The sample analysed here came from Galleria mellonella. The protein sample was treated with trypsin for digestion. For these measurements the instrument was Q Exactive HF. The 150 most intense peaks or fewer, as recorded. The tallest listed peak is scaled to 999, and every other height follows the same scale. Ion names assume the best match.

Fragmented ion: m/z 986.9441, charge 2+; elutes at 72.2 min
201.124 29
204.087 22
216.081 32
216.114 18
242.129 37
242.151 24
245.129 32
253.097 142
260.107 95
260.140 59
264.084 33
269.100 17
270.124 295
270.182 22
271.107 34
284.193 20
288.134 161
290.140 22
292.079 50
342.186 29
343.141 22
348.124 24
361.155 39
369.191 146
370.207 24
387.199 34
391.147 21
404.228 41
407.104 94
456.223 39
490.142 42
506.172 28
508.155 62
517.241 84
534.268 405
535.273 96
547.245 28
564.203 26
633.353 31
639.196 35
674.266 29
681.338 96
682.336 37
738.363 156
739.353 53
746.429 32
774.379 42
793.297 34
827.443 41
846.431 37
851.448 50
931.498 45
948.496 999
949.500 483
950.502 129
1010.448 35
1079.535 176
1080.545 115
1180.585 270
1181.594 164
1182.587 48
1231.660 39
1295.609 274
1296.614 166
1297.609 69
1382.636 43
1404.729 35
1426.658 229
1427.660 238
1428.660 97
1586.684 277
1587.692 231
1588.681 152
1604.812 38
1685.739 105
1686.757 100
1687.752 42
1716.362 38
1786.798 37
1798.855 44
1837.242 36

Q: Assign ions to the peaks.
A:
internal TV: 201.124
internal FP: 245.129
internal VC[Carbamidomethyl]: 260.107
a2+: 260.140
internal C[Carbamidomethyl]M-CO: 264.084
b2-H2O+: 270.124
b2+: 288.134
internal C[Carbamidomethyl]M: 292.079
internal MPL: 342.186
internal TVC[Carbamidomethyl]-H2O: 343.141
internal MDT: 348.124
internal TVC[Carbamidomethyl]: 361.155
b3-H2O+: 369.191
b3+: 387.199
internal VC[Carbamidomethyl]M: 391.147
internal C[Carbamidomethyl]MD: 407.104
internal VC[Carbamidomethyl]MD: 506.172
internal C[Carbamidomethyl]MDT: 508.155
y4-NH3+: 517.241
y4+: 534.268
y4+ M+1: 535.273
y5+: 681.338
y5+ M+1: 682.336
y6+: 738.363
b6+: 793.297
y7+: 851.448
y8+: 948.496
y8+ M+1: 949.500
y8+ M+2: 950.502
y9+: 1079.535
y9+ M+1: 1080.545
y10+: 1180.585
y10+ M+1: 1181.594
y11+: 1295.609
y11+ M+1: 1296.614
y11+ M+2: 1297.609
y12+: 1426.658
y12+ M+1: 1427.660
y12+ M+2: 1428.660
y13+: 1586.684
y13+ M+1: 1587.692
y14+: 1685.739
y14+ M+1: 1686.757
y14+ M+2: 1687.752
y15+: 1786.798

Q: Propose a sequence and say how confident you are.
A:
#1 WTVC[Carbamidomethyl]MDTMPLGFPFDR - confident, 99%

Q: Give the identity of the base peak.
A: Peak at m/z 948.496, assigned y8+: the last 8 residues (PLGFPFDR), charge 1+.